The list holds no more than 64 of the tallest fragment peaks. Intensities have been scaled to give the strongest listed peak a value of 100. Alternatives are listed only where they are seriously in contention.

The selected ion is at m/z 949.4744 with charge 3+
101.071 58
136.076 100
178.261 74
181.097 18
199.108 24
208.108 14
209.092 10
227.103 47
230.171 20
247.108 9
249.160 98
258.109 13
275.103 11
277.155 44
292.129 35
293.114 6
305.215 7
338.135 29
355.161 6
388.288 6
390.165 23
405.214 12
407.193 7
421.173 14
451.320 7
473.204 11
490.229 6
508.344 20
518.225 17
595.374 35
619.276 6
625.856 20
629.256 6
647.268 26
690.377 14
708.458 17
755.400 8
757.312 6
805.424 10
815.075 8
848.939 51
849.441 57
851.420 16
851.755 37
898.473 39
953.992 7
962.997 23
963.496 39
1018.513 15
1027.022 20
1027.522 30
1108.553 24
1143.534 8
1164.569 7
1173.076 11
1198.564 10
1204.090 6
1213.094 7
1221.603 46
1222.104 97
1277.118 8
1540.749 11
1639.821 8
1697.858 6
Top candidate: LYQPEYQEVSTEEQREEISGK[+304.2071] (99%)
Mods: a TMTpro tag on K21 | Calculated monoisotopic mass: 2845.3942 Da | Intensity explained: 78% | Bonds covered: 15 of 20 | Source protein: Hypoxia up-regulated protein 1 (Hyou1, Q9JKR6) | Residues: 754-774
Fragment matches: y1+ at 451.320, y2+ at 508.344, y3+ at 595.374, y4+ at 708.458, y8++ at 625.856, y9++ at 690.377, y11++ at 805.424, y12++ at 848.939, y13++ at 898.473, y14++ at 962.997, y15++ at 1027.022, y16++ at 1108.553, y17++ at 1173.076, y18++ at 1221.603, b2+ at 277.155, b3+ at 405.214, y14-H2O++ at 953.992, y15-NH3++ at 1018.513, y17-NH3++ at 1164.569, y18-NH3++ at 1213.094, y19-NH3++ at 1277.118, a2+ at 249.160, PE-CO internal at 199.108, PE-H2O internal at 209.092, PE internal at 227.103, QE internal at 258.109, EY-H2O internal at 275.103, YQ internal at 292.129, EY internal at 293.114, QPE internal at 355.161, PEY internal at 390.165, EYQ internal at 421.173, YQPE internal at 518.225, PEYQE internal at 647.268, Imm-Q at 101.071, Imm-Y at 136.076, whole tag at 305.215, y12++ isotope at 849.441, y14++ isotope at 963.496, y15++ isotope at 1027.522, y18++ isotope at 1222.104

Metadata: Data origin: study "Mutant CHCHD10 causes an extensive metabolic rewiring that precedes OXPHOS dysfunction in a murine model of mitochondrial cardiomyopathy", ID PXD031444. The material is from Mus musculus. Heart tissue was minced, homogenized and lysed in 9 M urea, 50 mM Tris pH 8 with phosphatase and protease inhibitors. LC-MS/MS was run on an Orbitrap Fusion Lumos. Experimental condition: material: heart. The digesting enzyme was trypsin. The fragmentation method was HCD, and the measurements were made on Orbitrap Fusion Lumos.